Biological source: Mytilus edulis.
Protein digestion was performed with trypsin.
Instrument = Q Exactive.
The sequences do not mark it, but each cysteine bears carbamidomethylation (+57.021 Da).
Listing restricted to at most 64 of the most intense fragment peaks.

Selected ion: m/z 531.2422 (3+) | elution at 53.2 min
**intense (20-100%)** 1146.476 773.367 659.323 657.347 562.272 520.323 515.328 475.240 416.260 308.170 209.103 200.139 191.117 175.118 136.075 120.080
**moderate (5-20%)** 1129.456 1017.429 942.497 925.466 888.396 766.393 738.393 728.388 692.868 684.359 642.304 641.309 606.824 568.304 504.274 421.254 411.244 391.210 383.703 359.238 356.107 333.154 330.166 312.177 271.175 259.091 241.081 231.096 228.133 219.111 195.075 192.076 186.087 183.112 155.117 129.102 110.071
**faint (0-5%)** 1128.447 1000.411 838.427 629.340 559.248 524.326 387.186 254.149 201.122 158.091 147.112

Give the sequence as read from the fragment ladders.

The precursor has m/z 531.2422 and charge 3+, which gives a neutral mass of 1590.705 Da.

y series, read from the C-terminus, starting from water plus a proton (19.018):
y1 175.118: +156.100 = R
y2 312.177: +137.059 = H
y3 475.240: +163.063 = Y
y4 562.272: +87.032 = S
y5 659.323: +97.051 = P
y6 773.367: +114.044 = N
y7 888.396: +115.029 = D
y8 1017.429: +129.033 = E
y9 1146.476: +129.047 = E
MH+ exceeds the last y ion by 445.24, corresponding to an unresolved gap

b ions in order from the N-terminus, measured from a proton (1.007):
b2 219.111: +218.104 = a mass that would fit A + F
b3 333.154: +114.043 = N

b 333.154 plus y 1146.476 differs from the neutral mass plus two protons by 113.09 = L/I

Sequence with mass gaps: <218.104>NLEEDNPSYHR. Mass does not tell L from I, so L stands for either.

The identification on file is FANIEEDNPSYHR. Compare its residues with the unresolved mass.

The gap of 218.104 is FA, calculated 218.106.
The whole peptide comes to 1590.706 Da, against 1590.705 measured.

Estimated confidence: very high, 99%
Fragment matches:
immonium H: 110.071
immonium F: 120.080
immonium Y: 136.075
y(1)-17: 158.091
y(1): 175.118
internal-AN: 186.087
a(2): 191.117
internal-NI-28: 200.139
b(2): 219.111
internal-NI: 228.133
y(2): 312.177
y(5)^2+: 330.166
b(3): 333.154
y(6)^2+: 387.186
y(3): 475.240
y(4): 562.272
y(5)-18: 641.309
y(5)-17: 642.304
y(5): 659.323
y(6): 773.367
y(7): 888.396
y(8)-17: 1000.411
y(8): 1017.429
y(9)-17: 1129.456
y(9): 1146.476
Probable second peptide in the scan: EEYDESGPCIVHR/3 at m/z 530.90, with b(2) 259.091, y(3) 411.244, y(4) 524.326, y(5) 684.359, y(7) 838.427, y(8) 925.466